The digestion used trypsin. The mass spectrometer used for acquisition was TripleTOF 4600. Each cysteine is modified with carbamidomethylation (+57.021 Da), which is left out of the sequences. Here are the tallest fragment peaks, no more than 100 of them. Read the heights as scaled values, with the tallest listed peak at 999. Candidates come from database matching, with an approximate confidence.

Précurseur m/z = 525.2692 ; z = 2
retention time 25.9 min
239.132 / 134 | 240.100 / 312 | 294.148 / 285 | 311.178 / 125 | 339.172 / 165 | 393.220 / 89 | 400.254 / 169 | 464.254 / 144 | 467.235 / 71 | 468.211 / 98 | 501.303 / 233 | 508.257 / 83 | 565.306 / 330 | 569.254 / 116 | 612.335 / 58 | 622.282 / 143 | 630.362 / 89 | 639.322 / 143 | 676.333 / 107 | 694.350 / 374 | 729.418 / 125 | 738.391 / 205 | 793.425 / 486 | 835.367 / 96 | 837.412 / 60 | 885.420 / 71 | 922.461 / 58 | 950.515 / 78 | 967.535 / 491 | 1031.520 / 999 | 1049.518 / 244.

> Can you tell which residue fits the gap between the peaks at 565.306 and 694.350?
The spacing of 129.044 matches glutamate (E), whose residue mass is 129.043.

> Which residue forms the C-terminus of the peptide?
Lysine, i.e. K.

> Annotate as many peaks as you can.
294.148: y2 +M[Oxidation]K
393.220: y3 +V
464.254: y4 +A
565.306: y5 +T
694.350: y6 +E
793.425: y7 +V
676.333: y6-H2O
729.418: y7-CH4SO
240.100: b2-NH3
339.172: b3-NH3
467.235: b4-H2O
468.211: b4-NH3
569.254: b5-NH3
639.322: b6-H2O
738.391: b7-H2O
885.420: b8-H2O

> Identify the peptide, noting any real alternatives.
QQVETAVM[Oxidation]K (99%)

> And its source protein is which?
Putative GTP-binding protein 6 (gtpbp6, Q6DCC6), residues 460 to 468 (not unique: other genes encoding it, 1).

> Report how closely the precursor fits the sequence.
Referenced to the computed m/z of 525.2684, the error is +1.5 ppm.

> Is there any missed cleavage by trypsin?
Zero missed sites.